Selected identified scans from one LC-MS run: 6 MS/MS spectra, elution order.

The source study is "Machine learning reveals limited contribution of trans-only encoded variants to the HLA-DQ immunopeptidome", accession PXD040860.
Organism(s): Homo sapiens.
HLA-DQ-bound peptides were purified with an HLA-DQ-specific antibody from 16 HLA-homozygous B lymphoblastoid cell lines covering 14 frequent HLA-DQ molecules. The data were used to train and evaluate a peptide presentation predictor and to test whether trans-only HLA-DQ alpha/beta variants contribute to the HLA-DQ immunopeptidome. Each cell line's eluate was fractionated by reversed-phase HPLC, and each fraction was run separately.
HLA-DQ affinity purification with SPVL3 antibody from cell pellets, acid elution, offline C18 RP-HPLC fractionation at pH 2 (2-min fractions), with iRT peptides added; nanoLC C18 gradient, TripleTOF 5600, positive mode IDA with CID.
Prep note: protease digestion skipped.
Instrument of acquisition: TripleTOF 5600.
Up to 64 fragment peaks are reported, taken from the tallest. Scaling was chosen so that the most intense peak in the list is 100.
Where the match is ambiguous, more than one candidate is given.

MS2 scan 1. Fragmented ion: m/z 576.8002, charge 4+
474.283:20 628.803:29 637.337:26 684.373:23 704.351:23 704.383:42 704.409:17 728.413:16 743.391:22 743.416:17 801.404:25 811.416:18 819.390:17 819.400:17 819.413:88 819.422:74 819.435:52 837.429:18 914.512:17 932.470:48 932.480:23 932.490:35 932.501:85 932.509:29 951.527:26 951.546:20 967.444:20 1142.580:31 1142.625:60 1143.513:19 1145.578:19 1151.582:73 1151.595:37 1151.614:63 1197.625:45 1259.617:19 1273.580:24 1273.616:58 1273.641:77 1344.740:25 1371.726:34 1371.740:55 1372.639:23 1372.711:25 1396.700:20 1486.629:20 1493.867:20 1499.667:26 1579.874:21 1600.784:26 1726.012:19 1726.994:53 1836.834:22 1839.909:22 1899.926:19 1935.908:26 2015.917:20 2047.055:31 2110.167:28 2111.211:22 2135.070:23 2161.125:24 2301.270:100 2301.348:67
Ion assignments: 474.28 y4+, 704.38 y6+, 819.41 y7+, 932.49 y8+, 1142.58 b10+, 1273.62 b11+, 1372.71 b12+, 743.39 b13++, 1600.78 b14+, 801.40 y7-H2O+, 1145.58 y10-NH3+, 1259.62 y11-NH3+, 628.80 b11-NH3++
Proposed peptide: INSKNKVDENMVIDETLDVK [fairly high]
Backbone bonds with an ion: 6 of 19

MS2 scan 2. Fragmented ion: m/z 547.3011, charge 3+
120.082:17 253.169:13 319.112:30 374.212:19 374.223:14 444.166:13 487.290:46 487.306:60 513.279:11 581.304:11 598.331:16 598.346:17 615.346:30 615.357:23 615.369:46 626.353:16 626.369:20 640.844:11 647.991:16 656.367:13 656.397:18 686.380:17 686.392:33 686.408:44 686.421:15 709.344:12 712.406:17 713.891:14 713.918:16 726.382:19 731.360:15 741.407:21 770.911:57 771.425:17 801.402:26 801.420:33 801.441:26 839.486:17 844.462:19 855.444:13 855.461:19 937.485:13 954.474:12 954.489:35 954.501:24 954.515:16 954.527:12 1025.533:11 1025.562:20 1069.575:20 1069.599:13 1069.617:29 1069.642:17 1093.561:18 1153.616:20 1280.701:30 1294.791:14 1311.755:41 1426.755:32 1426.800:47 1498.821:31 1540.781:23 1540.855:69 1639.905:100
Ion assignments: 374.21 y3+, 487.31 y4+, 615.36 y5+, 686.39 y6+, 801.42 y7+, 1311.76 y12+, 656.37 y12++, 1426.76 y13+, 713.89 y13++, 1540.86 y14+, 770.91 y14++, 598.33 b5+, 726.38 b7+, 839.49 b8+, 954.50 b9+, 1025.53 b10+, 513.28 b10++, 1153.62 b11+, 581.30 b5-NH3+, 709.34 b7-NH3+, 937.49 b9-NH3+, 1639.91 p+, 771.43 y14++ iso1
Proposed peptide: VNDLRGALDAQLRQA [high]
Backbone bonds with an ion: 10 of 14

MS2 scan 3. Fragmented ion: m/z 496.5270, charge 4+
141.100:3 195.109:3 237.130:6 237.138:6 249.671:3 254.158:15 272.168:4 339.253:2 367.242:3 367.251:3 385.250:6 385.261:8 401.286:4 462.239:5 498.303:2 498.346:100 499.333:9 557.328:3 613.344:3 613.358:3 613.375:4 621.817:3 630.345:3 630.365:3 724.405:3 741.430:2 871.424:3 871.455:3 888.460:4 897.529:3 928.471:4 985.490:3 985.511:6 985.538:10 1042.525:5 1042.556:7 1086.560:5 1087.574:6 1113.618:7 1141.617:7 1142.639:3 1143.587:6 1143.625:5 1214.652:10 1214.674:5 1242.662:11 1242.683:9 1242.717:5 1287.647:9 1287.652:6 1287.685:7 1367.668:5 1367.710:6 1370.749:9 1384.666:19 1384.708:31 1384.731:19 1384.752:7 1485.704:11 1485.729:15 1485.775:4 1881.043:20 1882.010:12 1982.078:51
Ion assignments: 401.29 y3+, 498.35 y4+, 249.67 y4++, 613.38 y5+, 741.43 y6+, 897.53 y8+, 1882.01 y16+, 1086.56 b9+, 1143.59 b10+, 1242.66 b11+, 621.82 b11++, 1370.75 b12+, 1485.73 b13+, 724.41 y6-NH3+, 1141.62 y10-H2O+, 613.34 b11-NH3++, 1214.65 a11+, 367.24 internal PRI, 1087.57 b9+ iso1, 1142.64 y10-H2O+ iso1
Proposed peptide: TPAELRRFDGVQDPRIL [fairly high]
Backbone bonds with an ion: 7 of 16

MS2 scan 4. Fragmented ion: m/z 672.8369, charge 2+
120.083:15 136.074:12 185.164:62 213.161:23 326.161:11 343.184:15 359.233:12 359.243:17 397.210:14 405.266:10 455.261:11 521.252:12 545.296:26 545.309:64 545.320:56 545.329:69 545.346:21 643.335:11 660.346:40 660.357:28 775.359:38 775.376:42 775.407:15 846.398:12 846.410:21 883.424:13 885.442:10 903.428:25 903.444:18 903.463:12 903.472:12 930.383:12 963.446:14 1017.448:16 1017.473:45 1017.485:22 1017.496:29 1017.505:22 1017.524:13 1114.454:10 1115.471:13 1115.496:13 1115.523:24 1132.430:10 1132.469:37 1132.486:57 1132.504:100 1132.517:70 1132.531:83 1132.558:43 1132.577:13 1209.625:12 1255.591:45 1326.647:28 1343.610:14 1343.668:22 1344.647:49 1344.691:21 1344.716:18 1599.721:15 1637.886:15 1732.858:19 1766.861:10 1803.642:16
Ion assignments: 359.24 y3+, 545.32 y4+, 660.35 y5+, 775.38 y6+, 846.41 y7+, 903.43 y8+, 1017.47 y9+, 1132.50 y10+, 213.16 b2+, 1255.59 b11+, 1115.47 y10-NH3+, 185.16 a2+, 1344.65 p+
Proposed peptide: VIDNGADDWRIA [high]
Backbone bonds with an ion: 9 of 11

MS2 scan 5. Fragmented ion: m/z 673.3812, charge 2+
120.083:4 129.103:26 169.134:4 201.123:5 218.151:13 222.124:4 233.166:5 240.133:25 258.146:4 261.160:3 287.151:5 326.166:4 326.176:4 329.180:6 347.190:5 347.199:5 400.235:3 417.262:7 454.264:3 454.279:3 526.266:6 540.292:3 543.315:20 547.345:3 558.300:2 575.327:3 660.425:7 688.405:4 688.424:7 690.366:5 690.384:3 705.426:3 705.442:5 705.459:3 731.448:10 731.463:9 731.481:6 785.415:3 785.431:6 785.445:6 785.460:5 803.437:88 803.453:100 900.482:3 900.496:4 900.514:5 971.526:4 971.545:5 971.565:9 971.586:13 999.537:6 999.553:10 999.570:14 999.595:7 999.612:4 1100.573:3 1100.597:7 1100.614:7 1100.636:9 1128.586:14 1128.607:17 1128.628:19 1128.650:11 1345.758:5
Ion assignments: 218.15 y2+, 347.19 y3+, 543.32 y5+, 261.16 b2+, 417.26 b3+, 575.33 b5+, 688.41 b6+, 803.44 b7+, 900.50 b8+, 999.57 b9+, 1128.61 b10+, 201.12 y2-NH3+, 329.18 y3-H2O+, 400.24 b3-NH3+, 558.30 b5-NH3+, 785.43 b7-H2O+, 233.17 a2+, 660.43 a6+, 971.57 a9+, 1100.61 a10+, 1345.76 p+, 326.18 internal LDP, 454.26 internal PVEK, 120.08 F immonium
Proposed peptide: LFRGTLDPVEKA [high]
Backbone bonds with an ion: 8 of 11

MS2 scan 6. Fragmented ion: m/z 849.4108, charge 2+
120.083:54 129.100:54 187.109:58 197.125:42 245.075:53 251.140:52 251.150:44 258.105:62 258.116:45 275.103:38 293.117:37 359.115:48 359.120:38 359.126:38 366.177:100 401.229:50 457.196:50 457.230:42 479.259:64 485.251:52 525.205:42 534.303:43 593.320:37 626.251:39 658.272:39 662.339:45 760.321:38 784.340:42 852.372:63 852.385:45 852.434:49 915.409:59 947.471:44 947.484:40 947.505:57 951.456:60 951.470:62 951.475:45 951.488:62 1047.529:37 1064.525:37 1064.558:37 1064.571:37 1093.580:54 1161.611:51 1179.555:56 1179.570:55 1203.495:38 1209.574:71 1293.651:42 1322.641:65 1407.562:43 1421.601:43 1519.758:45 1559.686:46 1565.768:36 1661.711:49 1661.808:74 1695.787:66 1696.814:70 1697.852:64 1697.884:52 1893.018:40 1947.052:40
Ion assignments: 293.12 b2+, 534.30 b4+, 662.34 b5+, 947.48 b8+, 1209.57 b10+, 1322.64 b11+, 245.08 y2-NH3+, 359.12 y3-NH3+, 275.10 b2-H2O+, 120.08 F immonium
Proposed peptide: YEKIQEGVFDINNE [fairly high]
Backbone bonds with an ion: 6 of 13